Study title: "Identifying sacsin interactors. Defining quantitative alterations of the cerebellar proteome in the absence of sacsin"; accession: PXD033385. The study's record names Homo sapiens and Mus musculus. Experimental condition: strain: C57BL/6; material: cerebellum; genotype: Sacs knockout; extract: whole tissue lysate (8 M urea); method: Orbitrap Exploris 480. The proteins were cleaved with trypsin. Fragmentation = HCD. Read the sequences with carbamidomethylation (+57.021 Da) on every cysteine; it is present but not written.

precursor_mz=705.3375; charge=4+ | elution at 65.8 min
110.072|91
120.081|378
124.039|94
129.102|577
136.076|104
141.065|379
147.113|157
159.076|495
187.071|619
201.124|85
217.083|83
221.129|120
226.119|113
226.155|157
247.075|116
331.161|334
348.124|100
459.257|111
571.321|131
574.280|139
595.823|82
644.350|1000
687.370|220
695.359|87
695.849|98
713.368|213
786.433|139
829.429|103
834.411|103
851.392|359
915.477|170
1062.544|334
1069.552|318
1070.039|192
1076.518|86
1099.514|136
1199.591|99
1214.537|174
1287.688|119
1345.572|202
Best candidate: GEMDTFPTFKFDDPKFEVIDKPQS
ID confidence: 99%
Calculated mass: 2817.3207 Da
Precursor mass error: +0.1 ppm
Matched intensity: 63%
Bonds covered: 12 of 23
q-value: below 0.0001
Taxon: Mus musculus
Observed mass: 2817.321 Da
Order not shown by the fragments: G1-E2, D4-F6, P7-D13, P22-S24
Fragment assignments:
331.161  y3 +PQS
459.257  y4 +K
574.280  y5 +D
687.370  y6 +I
786.433  y7 +V
915.477  y8 +E
1062.544  y9 +F
595.823  y10^2 +K
1287.688  y11 +P
644.350  y11^2
1069.552  y18^2
713.368  y18^3
834.411  y21^3 +DTF
187.071  b2 +GE
217.083  y2-17
221.129  y4-18^2
159.076  a2
226.119  int(PQ)
226.155  int(PK)
247.075  int(MD)
348.124  int(MDT)
120.081  imm F